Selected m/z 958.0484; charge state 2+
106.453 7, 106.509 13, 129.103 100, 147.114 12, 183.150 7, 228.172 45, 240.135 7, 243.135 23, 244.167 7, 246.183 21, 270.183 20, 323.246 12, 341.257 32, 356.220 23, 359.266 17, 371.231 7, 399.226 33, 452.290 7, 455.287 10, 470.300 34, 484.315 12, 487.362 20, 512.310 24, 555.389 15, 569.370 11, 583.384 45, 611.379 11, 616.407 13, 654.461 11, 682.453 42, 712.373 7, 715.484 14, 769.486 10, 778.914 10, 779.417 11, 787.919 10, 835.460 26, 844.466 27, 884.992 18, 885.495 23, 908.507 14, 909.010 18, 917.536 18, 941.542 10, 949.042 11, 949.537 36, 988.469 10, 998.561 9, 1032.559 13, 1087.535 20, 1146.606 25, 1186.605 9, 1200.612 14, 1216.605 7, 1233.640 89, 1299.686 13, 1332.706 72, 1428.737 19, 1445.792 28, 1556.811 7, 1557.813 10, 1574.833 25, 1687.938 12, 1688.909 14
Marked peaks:
- 129.103: y1-H2O
- 147.114: y1
- 228.172: b2
- 243.135: internal IE
- 246.183: y2
- 323.246: b3-H2O
- 341.257: b3
- 356.220: internal IEI
- 359.266: y3
- 371.231: internal KIE
- 452.290: b4-H2O
- 455.287: internal IEIV
- 470.300: b4
- 484.315: internal KIEI
- 487.362: y4
- 555.389: a5
- 583.384: b5
- 616.407: y5
- 654.461: a6
- 682.453: b6
- 769.486: b7
- 778.914: b14 2+
- 779.417: b14 2+ iso1
- 787.919: y14 2+
- 835.460: b15 2+
- 844.466: y15 2+
- 884.992: b16 2+
- 885.495: b16 2+ iso1
- 908.507: y16 2+
- 909.010: y16 2+ iso1
- 917.536: y8
- 949.042: precursor-H2O 2+
- 949.537: precursor-NH3 2+
- 998.561: b9
- 1032.559: y9
- 1146.606: y10
- 1200.612: b11
- 1216.605: y11-NH3
- 1233.640: y11
- 1299.686: b12
- 1332.706: y12
- 1428.737: b13
- 1445.792: y13
- 1556.811: b14
- 1557.813: y14-NH3
- 1574.833: y14
Call: VKIEIVSNDSDVEKIVK
Confidence: confident
Chemical formula: C84H147N21O29
Theoretical neutral mass: 1914.0674 Da
Matched intensity: 82%
Bond coverage: 15 of 16
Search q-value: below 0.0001
Protein's organism: Methanococcus maripaludis
Stretches of unproven order: S10-D11

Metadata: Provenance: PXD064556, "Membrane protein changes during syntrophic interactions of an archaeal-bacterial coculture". The study covers Nitratidesulfovibrio vulgaris str. Hildenborough and Methanococcus maripaludis S2. Sample conditions: material: whole cells; medium: CCMA medium, anaerobic, 37 °C; time: stationary phase. The peptides result from digestion with trypsin. Note that the data were acquired on Orbitrap Exploris 480 with HCD fragmentation.